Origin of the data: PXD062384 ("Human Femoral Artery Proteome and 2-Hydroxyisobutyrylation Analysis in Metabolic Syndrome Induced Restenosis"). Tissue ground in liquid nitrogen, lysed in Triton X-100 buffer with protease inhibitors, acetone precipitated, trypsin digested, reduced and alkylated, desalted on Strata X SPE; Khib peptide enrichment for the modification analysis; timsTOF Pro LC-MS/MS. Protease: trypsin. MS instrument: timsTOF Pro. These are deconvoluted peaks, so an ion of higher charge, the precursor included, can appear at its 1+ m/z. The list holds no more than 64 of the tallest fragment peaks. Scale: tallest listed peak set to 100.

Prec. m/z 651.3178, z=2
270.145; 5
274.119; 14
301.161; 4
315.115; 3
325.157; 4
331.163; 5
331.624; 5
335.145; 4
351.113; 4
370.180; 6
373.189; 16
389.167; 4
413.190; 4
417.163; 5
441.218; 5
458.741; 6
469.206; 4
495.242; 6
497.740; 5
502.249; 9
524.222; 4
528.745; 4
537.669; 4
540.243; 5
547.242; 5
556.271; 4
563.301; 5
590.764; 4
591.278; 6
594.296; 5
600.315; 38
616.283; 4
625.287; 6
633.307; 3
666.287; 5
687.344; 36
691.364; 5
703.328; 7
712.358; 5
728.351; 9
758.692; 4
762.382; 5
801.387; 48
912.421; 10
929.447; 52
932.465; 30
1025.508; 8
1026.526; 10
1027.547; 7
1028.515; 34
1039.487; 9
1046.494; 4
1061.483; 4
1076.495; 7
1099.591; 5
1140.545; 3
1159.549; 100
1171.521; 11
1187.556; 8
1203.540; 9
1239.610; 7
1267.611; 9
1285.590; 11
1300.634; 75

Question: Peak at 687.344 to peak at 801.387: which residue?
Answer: Gap: 114.043 | Match: asparagine (N) | Residue mass: 114.043

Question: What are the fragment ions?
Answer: 600.315: y5; 687.344: y6; 801.387: y7; 929.447: y8; 1028.515: y9; 373.189: b3; 912.421: y8-NH3; 1171.521: y10-NH3

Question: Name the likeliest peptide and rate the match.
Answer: LC(+57.02)VQNSPQEAR
Match confidence: firm, 99%

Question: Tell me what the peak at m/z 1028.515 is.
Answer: The signal at m/z 1028.515 corresponds to y9, namely the last 9 residues (VQNSPQEAR), charge 1+.

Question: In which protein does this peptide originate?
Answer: Cleavage stimulation factor subunit 2 (CSTF2, P33240), residues 149 to 159.

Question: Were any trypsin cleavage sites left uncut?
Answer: The peptide contains none.

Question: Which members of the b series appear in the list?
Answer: b3.